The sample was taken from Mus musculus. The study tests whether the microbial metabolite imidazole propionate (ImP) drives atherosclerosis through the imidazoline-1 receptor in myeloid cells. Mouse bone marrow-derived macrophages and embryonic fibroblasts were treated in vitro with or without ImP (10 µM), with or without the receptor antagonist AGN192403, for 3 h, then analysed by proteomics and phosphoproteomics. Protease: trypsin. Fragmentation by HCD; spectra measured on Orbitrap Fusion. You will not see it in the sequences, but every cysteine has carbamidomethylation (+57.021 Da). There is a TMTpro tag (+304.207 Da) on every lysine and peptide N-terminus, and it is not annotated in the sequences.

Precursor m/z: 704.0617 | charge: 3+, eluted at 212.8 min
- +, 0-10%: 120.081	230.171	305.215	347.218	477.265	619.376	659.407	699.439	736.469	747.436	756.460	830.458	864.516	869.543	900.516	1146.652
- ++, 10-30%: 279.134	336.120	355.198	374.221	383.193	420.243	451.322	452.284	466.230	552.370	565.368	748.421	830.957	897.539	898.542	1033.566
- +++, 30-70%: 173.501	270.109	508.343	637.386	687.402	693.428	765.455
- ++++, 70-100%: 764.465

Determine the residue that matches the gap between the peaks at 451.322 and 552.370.
They sit 101.048 apart, and that matches threonine (T) (residue mass 101.048).

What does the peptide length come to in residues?
The peptide is 15 residues long.

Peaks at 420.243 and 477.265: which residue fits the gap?
The spacing of 57.022 matches glycine (G), whose residue mass is 57.021.

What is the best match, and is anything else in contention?
1) N[Deamidated]GPLPIPSEGSGFTK (very strong)

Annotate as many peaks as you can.
120.081 F immonium
305.215 cleaved tag
420.243 b1
451.322 y1
477.265 b2
552.370 y2
659.407 a4
687.402 b4
699.439 y3
756.460 y4
869.543 a6
897.539 b6
900.516 y6

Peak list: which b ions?
b1, b2, b4 and b6.

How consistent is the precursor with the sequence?
The calculated m/z comes out at 704.0607, for an error of +1.4 ppm.

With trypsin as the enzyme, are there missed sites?
Missed sites: 0.